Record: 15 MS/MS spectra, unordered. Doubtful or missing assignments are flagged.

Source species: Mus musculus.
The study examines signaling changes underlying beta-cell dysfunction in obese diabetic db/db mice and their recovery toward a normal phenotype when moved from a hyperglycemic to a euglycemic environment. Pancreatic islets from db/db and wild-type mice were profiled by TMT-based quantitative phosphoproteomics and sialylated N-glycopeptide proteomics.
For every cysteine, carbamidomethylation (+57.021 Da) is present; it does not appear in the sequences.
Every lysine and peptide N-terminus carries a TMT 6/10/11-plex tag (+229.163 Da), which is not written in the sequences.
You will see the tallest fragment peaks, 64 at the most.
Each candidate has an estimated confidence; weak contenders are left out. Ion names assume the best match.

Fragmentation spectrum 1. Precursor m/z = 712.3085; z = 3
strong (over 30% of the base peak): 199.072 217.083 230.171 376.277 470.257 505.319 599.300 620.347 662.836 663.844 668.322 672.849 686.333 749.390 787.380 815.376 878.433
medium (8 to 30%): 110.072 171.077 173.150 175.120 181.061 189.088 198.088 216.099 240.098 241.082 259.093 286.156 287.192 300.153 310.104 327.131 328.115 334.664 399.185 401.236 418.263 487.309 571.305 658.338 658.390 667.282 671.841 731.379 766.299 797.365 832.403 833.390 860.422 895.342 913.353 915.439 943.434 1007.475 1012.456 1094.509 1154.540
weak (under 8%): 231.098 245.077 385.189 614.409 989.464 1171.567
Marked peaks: 376.277 is y(1) +K, 505.319 is y(2) +E, 620.347 is y(3) +D, 749.390 is y(4) +E, 878.433 is y(5) +E, 1007.475 is y(6) +E, 1094.509 is y(7) +S, 287.192 is b(1) +G, 401.236 is b(3) +GG, 913.353 is b(7), 487.309 is y(2)-H2O, 731.379 is y(4)-H2O, 860.422 is y(5)-H2O, 989.464 is y(6)-H2O, 470.257 is b(4)-H3PO4, 599.300 is b(5)-H3PO4, 686.333 is b(6)-H3PO4, 766.299 is b(6)-H2O, 815.376 is b(7)-H3PO4, 895.342 is b(7)-H2O, 943.434 is b(8)-H3PO4, 189.088 is int. ES-CO, 198.088 is int. QS-H2O, 199.072 is int. ES-H2O, 216.099 is int. QS, 217.083 is int. ES, 231.098 is int. EE-CO, 241.082 is int. EE-H2O, 245.077 is int. ED, 259.093 is int. EE, 230.171 is whole tag
Match: GGGS[Phospho]ESEQSEEEDEK
How sure: almost certain, 99%
Other contenders: n/a
PTMs: phosphorylation on S4; Calculated monoisotopic mass: 2133.8993 Da

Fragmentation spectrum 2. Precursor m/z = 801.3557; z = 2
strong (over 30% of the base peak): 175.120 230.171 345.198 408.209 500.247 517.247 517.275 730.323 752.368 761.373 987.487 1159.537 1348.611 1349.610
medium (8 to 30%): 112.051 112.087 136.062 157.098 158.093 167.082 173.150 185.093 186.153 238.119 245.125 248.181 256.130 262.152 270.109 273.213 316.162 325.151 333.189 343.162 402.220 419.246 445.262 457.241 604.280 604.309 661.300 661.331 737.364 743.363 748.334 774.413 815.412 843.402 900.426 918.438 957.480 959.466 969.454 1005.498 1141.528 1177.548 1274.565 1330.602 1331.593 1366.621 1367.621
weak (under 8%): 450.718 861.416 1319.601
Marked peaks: 175.120 is y(1) +R, 262.152 is y(2) +S, 333.189 is y(3) +A, 517.275 is y(5) +PS, 345.198 is b(1) +D, 402.220 is b(2) +G, 517.247 is b(3) +D, 604.280 is b(4) +S, 661.300 is b(5) +G, 748.334 is b(6) +S, 861.416 is b(7) +L, 918.438 is b(8) +G, 158.093 is y(1)-NH3, 245.125 is y(2)-NH3, 316.162 is y(3)-NH3, 500.247 is y(5)-NH3, 1159.537 is y(13)-H3PO4, 730.323 is b(6)-H2O, 843.402 is b(7)-H2O, 900.426 is b(8)-H2O, 752.368 is precursor-H3PO4²⁺, 157.098 is int. PS-CO, 167.082 is int. PS-H2O, 185.093 is int. PS, 238.119 is int. PSA-H2O, 256.130 is int. PSA, 343.162 is int. PSAS, 112.087 is immonium R-NH3, 230.171 is whole tag
Match: DGDSGSLGS[Phospho]PSASR
How sure: about even, 50%
Other contenders: DGDSGS[Phospho]LGSPSASR - about even, 40%; DGDS[Phospho]GSLGSPSASR - less likely, 5%

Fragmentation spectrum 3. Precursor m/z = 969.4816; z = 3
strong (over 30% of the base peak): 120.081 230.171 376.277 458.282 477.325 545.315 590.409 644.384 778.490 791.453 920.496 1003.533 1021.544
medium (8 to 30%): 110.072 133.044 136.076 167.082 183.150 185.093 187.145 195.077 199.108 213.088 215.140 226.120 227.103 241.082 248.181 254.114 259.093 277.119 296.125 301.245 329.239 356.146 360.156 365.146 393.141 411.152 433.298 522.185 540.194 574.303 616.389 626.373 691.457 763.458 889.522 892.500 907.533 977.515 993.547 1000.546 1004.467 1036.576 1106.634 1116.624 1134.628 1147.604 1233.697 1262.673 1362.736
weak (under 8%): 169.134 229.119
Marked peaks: 376.277 is y(1) +K, 477.325 is y(2) +T, 590.409 is y(3) +L, 691.457 is y(4) +T, 778.490 is y(5) +S, 907.533 is y(6) +E, 1036.576 is y(7) +E, 1262.673 is y(9) +PE, 329.239 is b(1) +V, 458.282 is b(2) +E, 545.315 is b(3) +S, 644.384 is b(4) +V, 791.453 is b(5) +F, 920.496 is b(6) +E, 1021.544 is b(7) +T, 1134.628 is b(8) +L, 1233.697 is b(9) +V, 1362.736 is b(10) +E, 889.522 is y(6)-H2O, 1147.604 is y(8)-H2O, 574.303 is y(8)-H2O²⁺, 626.373 is b(4)-H2O, 1003.533 is b(7)-H2O, 1116.624 is b(8)-H2O, 301.245 is a(1), 616.389 is a(4), 763.458 is a(5), 892.500 is a(6), 993.547 is a(7), 1106.634 is a(8), 187.145 is int. TL-CO, 199.108 is int. PE-CO, 215.140 is int. TL, 227.103 is int. PE, 229.119 is int. VE, 241.082 is int. EE-H2O, 259.093 is int. EE, 277.119 is int. FE, 356.146 is int. PEE, 120.081 is immonium F, 230.171 is whole tag
Match: VESVFETLVEDS[Phospho]PEEESTLTK
How sure: almost certain, 99%
Other contenders: n/a
PTMs: phosphorylation on S12; Calculated monoisotopic mass: 2905.4139 Da

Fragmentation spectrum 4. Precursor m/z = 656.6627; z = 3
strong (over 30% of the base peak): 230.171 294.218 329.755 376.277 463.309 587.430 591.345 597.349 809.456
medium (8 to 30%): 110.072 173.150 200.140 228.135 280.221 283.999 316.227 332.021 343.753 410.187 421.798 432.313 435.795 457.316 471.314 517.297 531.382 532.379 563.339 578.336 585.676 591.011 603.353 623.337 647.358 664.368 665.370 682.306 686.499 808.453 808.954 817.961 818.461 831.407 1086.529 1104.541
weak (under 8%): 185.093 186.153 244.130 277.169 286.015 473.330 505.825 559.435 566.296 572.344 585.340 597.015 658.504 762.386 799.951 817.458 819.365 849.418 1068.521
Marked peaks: 376.277 is y(1) +K, 463.309 is y(2) +S, 578.336 is y(3) +D, 587.430 is b(1) +K, 294.218 is b(1)²⁺, 686.499 is b(2) +V, 343.753 is b(2)²⁺, 435.795 is b(4)²⁺ +PS, 471.314 is b(5)²⁺ +A, 647.358 is y(4)-H3PO4, 762.386 is y(5)-H3PO4, 505.825 is b(6)-H3PO4²⁺, 563.339 is b(7)-H3PO4²⁺, 559.435 is a(1), 658.504 is a(2), 230.171 is whole tag
Match: KVPSAS[Phospho]DS[Phospho]DSK
How sure: highly likely, 95%
Other contenders: n/a
PTMs: phosphorylation on S6 and phosphorylation on S8; Calculated monoisotopic mass: 1966.9622 Da

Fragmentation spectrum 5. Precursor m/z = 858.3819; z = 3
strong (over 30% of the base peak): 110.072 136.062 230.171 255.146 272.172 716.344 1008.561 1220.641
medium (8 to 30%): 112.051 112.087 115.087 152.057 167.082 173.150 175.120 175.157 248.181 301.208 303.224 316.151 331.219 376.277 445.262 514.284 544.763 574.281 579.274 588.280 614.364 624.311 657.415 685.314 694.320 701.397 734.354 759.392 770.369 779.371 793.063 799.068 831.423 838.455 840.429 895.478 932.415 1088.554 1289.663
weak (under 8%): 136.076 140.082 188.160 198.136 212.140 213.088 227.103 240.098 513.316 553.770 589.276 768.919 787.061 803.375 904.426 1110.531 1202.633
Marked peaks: 175.120 is y(1) +R, 272.172 is y(2) +P, 513.316 is y(4) +QI, 614.364 is y(5) +T, 701.397 is y(6) +S, 838.455 is y(7) +H, 895.478 is y(8) +G, 1008.561 is y(9) +L, 1220.641 is y(11) +PD, 694.320 is y(12)²⁺ +S[Phospho], 331.219 is b(1) +T, 445.262 is b(2) +N, 255.146 is y(2)-NH3, 1202.633 is y(11)-H2O, 1289.663 is y(12)-H3PO4, 685.314 is y(12)-H2O²⁺, 831.423 is y(15)-H3PO4²⁺, 514.284 is b(3)-H3PO4, 716.344 is b(5)-H3PO4, 803.375 is b(6)-H3PO4, 932.415 is b(7)-H3PO4, 544.763 is b(8)-H3PO4²⁺, 303.224 is a(1), 213.088 is int. PD, 110.072 is immonium H, 112.087 is immonium R-NH3, 230.171 is whole tag
Match: TNS[Phospho]SDSERS[Phospho]PDLGHSTQIPR
How sure: about even, 45%
Other contenders: TNSSDS[Phospho]ERS[Phospho]PDLGHSTQIPR - less likely, 30%; TNSS[Phospho]DSERS[Phospho]PDLGHSTQIPR - less likely, 20%

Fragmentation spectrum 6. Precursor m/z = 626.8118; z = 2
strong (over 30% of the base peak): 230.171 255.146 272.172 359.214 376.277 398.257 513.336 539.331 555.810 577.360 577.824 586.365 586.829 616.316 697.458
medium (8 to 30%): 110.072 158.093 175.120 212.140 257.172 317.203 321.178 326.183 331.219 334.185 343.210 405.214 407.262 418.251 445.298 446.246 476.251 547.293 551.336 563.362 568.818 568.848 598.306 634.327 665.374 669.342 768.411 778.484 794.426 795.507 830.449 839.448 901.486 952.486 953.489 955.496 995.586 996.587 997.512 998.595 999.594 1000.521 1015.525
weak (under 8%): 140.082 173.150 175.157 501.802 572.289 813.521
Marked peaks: 175.120 is y(1) +R, 272.172 is y(2) +P, 343.210 is y(3) +A, 539.331 is y(5) +PV, 317.203 is b(1) +S, 446.246 is b(2) +E, 547.293 is b(3) +T, 158.093 is y(1)-NH3, 255.146 is y(2)-NH3, 326.183 is y(3)-NH3, 616.316 is b(4)-H3PO4, 418.251 is a(2), 577.824 is precursor-H3PO4²⁺, 230.171 is whole tag
Match: SETS[Phospho]PVAPR
How sure: almost certain, 98%
Other contenders: n/a
PTMs: phosphorylation on S4; Calculated monoisotopic mass: 1251.6063 Da

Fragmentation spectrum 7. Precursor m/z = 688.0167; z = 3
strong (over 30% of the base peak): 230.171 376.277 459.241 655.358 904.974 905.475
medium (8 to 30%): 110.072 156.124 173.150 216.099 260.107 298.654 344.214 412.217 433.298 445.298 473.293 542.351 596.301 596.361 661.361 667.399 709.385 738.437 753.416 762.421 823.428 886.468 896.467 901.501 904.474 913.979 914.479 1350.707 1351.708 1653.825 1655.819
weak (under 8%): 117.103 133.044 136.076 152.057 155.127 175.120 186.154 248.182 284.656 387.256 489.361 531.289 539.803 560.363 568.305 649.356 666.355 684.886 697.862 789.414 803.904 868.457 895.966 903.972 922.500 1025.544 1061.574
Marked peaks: 376.277 is y(1) +K, 344.214 is b(1) +N, 459.241 is b(2) +D, 596.301 is b(3) +H, 298.654 is b(3)²⁺, 709.385 is b(4) +L, 823.428 is b(5) +N, 412.217 is b(5)²⁺, 922.500 is b(6) +V, 539.803 is b(7)²⁺ +R, 445.298 is y(2)-H3PO4, 542.351 is y(3)-H3PO4, 789.414 is y(5)-H3PO4, 886.468 is y(6)-H3PO4, 684.886 is y(10)-H3PO4²⁺, 753.416 is y(11)-H3PO4²⁺, 905.475 is b(6)-NH3, 1061.574 is b(7)-NH3, 531.289 is b(7)-NH3²⁺, 568.305 is a(3), 655.358 is precursor-H3PO4³⁺, 110.072 is immonium H, 133.044 is immonium C(cam), 230.171 is whole tag
Match: NDHLNVRPSCPS[Phospho]K
How sure: highly likely, 90%
Other contenders: NDHLNVRPS[Phospho]CPSK - less likely, 10%
PTMs: phosphorylation on S12; Calculated monoisotopic mass: 2061.0233 Da

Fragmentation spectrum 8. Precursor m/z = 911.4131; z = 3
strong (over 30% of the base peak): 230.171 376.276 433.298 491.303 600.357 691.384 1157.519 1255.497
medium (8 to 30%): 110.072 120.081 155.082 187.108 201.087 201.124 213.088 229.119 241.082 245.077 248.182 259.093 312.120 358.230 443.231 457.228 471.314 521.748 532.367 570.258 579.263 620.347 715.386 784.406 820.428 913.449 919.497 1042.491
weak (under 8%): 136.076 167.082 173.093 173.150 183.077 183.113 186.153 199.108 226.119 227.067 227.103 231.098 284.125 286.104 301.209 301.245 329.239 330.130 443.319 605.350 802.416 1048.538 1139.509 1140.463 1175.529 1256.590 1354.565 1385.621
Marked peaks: 376.276 is y(1) +K, 491.303 is y(2) +D, 620.347 is y(3) +E, 691.384 is y(4) +A, 820.428 is y(5) +E, 919.497 is y(6) +V, 1048.538 is y(7) +E, 301.209 is b(1) +A, 358.230 is b(2) +G, 471.314 is b(3) +L, 600.357 is b(4) +E, 715.386 is b(5) +D, 1140.463 is b(8) +S[Phospho]EE, 1255.497 is b(9) +D, 1354.565 is b(10) +V, 802.416 is y(5)-H2O, 784.406 is b(6)-H3PO4, 913.449 is b(7)-H3PO4, 1042.491 is b(8)-H3PO4, 1157.519 is b(9)-H3PO4, 1256.590 is b(10)-H3PO4, 1385.621 is b(11)-H3PO4, 443.319 is a(3), 173.093 is int. EA-CO, 183.077 is int. EA-H2O, 201.087 is int. EA, 201.124 is int. VE-CO, 227.067 is int. ED-H2O, 229.119 is int. VE, 231.098 is int. EE-CO, 241.082 is int. EE-H2O, 245.077 is int. ED, 259.093 is int. EE, 312.120 is int. EEA-H2O, 330.130 is int. EEA, 230.171 is whole tag
Match: AGLEDS[Phospho]EEDVEEAEVEAEDK as its M+1 isotope
How sure: almost certain, 99%
Other contenders: n/a
PTMs: phosphorylation on S6; Calculated monoisotopic mass: 2730.2050 Da

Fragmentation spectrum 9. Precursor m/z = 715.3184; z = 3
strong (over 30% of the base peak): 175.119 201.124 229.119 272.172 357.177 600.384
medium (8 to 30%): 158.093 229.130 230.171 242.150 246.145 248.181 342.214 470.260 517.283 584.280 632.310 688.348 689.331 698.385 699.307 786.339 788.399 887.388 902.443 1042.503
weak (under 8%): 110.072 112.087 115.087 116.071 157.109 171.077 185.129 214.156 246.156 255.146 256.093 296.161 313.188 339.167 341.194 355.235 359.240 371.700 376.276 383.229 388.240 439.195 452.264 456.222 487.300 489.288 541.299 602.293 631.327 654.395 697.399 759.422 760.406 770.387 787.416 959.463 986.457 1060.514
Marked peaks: no ion series assigned
Match: unknown

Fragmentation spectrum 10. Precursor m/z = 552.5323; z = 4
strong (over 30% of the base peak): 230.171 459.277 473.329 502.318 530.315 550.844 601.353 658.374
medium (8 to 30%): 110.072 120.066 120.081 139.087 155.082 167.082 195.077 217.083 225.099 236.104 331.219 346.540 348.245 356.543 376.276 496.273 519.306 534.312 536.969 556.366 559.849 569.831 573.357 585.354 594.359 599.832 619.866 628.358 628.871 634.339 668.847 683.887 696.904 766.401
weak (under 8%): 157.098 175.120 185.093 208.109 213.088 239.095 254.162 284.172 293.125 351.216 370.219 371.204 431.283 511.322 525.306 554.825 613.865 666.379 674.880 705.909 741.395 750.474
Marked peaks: 376.276 is y(1) +K, 473.329 is y(2) +P, 599.832 is y(8)²⁺, 331.219 is b(1) +T, 459.277 is b(2) +Q, 530.315 is b(3) +A, 601.353 is b(4) +A, 658.374 is b(5) +G, 556.366 is y(3)-H3PO4, 750.474 is y(5)-H3PO4, 550.844 is y(8)-H3PO4²⁺, 634.339 is y(9)-H3PO4²⁺, 431.283 is a(2), 502.318 is a(3), 573.357 is a(4), 155.082 is int. GP, 157.098 is int. PS-CO, 167.082 is int. PS-H2O, 185.093 is int. PS, 254.162 is int. PR, 351.216 is int. PPR, 230.171 is whole tag
Match: TQAAGPSS[Phospho]PPRPPT[Phospho]PK
How sure: more likely than not, 75%
Other contenders: TQAAGPS[Phospho]SPPRPPT[Phospho]PK - less likely, 20%

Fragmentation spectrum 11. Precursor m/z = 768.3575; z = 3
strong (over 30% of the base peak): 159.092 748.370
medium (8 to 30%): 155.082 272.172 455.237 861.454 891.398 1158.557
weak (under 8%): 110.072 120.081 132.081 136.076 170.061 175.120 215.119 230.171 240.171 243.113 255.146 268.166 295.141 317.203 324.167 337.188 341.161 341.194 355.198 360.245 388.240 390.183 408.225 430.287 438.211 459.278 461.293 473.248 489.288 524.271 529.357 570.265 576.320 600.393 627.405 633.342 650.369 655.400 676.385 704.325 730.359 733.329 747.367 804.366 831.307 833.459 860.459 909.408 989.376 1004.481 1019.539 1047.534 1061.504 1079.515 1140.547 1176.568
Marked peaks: 175.120 is y(1) +R, 272.172 is y(2) +P, 831.307 is y(6), 989.376 is y(8) +SA, 317.203 is b(1) +S, 388.240 is b(2) +A, 489.288 is b(3) +T, 576.320 is b(4) +S, 633.342 is b(5) +G, 748.370 is b(6) +D, 861.454 is b(7) +I, 1047.534 is b(8) +W, 255.146 is y(2)-NH3, 341.194 is y(3)-H3PO4, 455.237 is y(4)-H3PO4, 570.265 is y(5)-H3PO4, 733.329 is y(6)-H3PO4, 804.366 is y(7)-H3PO4, 891.398 is y(8)-H3PO4, 1004.481 is y(9)-H3PO4, 1061.504 is y(10)-H3PO4, 1158.557 is y(11)-H3PO4, 730.359 is b(6)-H2O, 360.245 is a(2), 461.293 is a(3), 833.459 is a(7), 1019.539 is a(8), 155.082 is int. PG, 268.166 is int. PGL, 341.161 is int. WPG, 355.198 is int. PGLS, 136.076 is immonium Y, 159.092 is immonium W, 230.171 is whole tag
Match: SATSGDIWPGLSAYDNS[Phospho]PR
How sure: almost certain, 99%
Other contenders: n/a
PTMs: phosphorylation on S17; Calculated monoisotopic mass: 2302.0470 Da

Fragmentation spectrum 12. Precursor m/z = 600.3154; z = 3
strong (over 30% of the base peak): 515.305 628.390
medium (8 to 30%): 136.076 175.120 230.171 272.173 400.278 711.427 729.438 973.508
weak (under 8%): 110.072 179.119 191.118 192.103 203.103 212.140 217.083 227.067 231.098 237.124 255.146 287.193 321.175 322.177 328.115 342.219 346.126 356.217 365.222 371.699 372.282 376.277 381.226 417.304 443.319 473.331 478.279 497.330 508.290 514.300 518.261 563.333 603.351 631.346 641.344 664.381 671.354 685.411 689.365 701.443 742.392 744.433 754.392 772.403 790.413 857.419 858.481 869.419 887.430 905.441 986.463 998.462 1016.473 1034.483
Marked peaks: no ion series assigned
Match: unidentified

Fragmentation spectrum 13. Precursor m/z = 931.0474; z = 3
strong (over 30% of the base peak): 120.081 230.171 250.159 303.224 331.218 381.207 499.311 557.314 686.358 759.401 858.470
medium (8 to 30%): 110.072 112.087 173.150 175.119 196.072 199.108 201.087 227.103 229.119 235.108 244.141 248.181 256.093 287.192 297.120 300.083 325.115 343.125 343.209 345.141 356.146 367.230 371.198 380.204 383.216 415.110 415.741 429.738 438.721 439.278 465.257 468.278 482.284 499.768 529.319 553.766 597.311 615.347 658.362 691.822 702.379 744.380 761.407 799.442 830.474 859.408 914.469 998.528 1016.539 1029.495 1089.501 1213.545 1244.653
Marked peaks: 175.119 is y(1) +R, 331.218 is b(1) +T, 557.314 is b(3) +PE, 686.358 is b(4) +E, 799.442 is b(5) +L, 914.469 is b(6) +D, 1029.495 is b(7) +D, 244.141 is y(2)-H3PO4, 499.311 is y(4)-H3PO4, 250.159 is y(4)-H3PO4²⁺, 761.407 is y(6)-H3PO4, 381.207 is y(6)-H3PO4²⁺, 438.721 is y(7)-H3PO4²⁺, 553.766 is y(9)-H3PO4²⁺, 691.822 is y(11)-H3PO4²⁺, 1213.545 is b(9)-H3PO4, 303.224 is a(1), 529.319 is a(3), 658.362 is a(4), 199.108 is int. PE-CO, 227.103 is int. PE, 229.119 is int. LD, 356.146 is int. PEE, 112.087 is immonium R-NH3, 120.081 is immonium F, 230.171 is whole tag
Match: TPEELDDS[Phospho]DFETEDFDVRS[Phospho]R
How sure: almost certain, 99%
Other contenders: n/a
PTMs: phosphorylation on S8 and phosphorylation on S19; Calculated monoisotopic mass: 2790.1150 Da

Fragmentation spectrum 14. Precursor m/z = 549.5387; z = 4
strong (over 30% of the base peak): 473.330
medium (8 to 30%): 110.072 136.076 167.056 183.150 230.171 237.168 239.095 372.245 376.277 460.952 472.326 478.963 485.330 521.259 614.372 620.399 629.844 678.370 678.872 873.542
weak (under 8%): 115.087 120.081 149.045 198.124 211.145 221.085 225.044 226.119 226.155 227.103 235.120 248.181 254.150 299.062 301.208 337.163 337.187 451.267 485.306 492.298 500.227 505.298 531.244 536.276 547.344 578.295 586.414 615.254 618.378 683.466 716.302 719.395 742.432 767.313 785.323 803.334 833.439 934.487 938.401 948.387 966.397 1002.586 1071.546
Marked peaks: 376.277 is y(1) +K, 473.330 is y(2) +P, 237.168 is y(2)²⁺, 301.208 is b(1) +A, 372.245 is b(2) +A, 485.330 is b(3) +L, 614.372 is b(4) +E, 742.432 is b(5) +Q, 485.306 is y(7)-H3PO4²⁺, 629.844 is y(9)-H3PO4²⁺, 678.370 is y(10)-H3PO4²⁺, 230.171 is whole tag, 678.872 is y(10)-H3PO4²⁺ M+1
Match: AALEQPCEGS[Phospho]LTRPK
How sure: more likely than not, 70%
Other contenders: AALEQPCEGSLT[Phospho]RPK - less likely, 30%

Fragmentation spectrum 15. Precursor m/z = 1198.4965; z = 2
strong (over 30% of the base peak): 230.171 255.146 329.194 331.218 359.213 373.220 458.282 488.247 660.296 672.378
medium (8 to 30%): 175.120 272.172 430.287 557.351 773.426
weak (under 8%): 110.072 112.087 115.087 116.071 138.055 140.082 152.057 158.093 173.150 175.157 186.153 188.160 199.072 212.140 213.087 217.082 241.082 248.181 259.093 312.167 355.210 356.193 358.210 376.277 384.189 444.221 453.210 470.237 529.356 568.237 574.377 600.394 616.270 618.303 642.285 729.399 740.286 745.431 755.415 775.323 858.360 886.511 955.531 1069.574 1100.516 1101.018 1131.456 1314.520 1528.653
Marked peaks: 175.120 is y(1) +R, 272.172 is y(2) +P, 373.220 is y(3) +T, 488.247 is y(4) +D, 660.296 is y(6) +GD, 775.323 is y(7) +D, 359.213 is b(1) +E, 458.282 is b(2) +V, 557.351 is b(3) +V, 672.378 is b(4) +D, 773.426 is b(5) +T, 886.511 is b(6) +L, 158.093 is y(1)-NH3, 255.146 is y(2)-NH3, 355.210 is y(3)-H2O, 356.193 is y(3)-NH3, 470.237 is y(4)-H2O, 642.285 is y(6)-H2O, 858.360 is y(8)-H3PO4, 1131.456 is y(11)-H3PO4, 755.415 is b(5)-H2O, 955.531 is b(7)-H3PO4, 1069.574 is b(8)-H3PO4, 331.218 is a(1), 430.287 is a(2), 529.356 is a(3), 745.431 is a(5), 199.072 is int. DT-H2O, 217.082 is int. DT, 112.087 is immonium R-NH3, 230.171 is whole tag
Match: EVVDTLS[Phospho]NGSET[Phospho]DGDDTPR
How sure: more likely than not, 80%
Other contenders: EVVDTLS[Phospho]NGS[Phospho]ETDGDDTPR - less likely, 15%